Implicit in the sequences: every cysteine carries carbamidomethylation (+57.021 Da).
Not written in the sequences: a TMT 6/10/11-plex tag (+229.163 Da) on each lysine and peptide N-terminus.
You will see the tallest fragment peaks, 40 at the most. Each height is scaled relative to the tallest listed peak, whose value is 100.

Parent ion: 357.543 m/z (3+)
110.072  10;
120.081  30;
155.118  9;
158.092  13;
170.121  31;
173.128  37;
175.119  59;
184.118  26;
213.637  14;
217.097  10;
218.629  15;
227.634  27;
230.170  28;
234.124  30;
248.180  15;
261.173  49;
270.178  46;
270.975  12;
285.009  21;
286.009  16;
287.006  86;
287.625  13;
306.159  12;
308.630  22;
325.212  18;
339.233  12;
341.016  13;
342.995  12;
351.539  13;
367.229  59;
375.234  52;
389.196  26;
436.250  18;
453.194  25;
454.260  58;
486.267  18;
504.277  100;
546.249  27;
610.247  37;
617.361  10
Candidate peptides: {"HSIESIR": "confident"}
Assigned peaks:
y4	504.277
b1	367.229
y1	175.119
b2	454.260
y3	375.234
tag ion	230.170
b2 2+	227.634
b1 2+	184.118
y4-H2O	486.267
b2-H2O	436.250
b2-H2O 2+	218.629
p-H2O 3+	351.539
y1-NH3	158.092
a1	339.233
immonium H	110.072
y5	617.361

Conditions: Sample species: Oceanidesulfovibrio marinus. Sample conditions: run type: fraction series; strain: CS1; material: cells. Cleaved with trypsin. Fragmentation by HCD; spectra measured on Q Exactive Plus.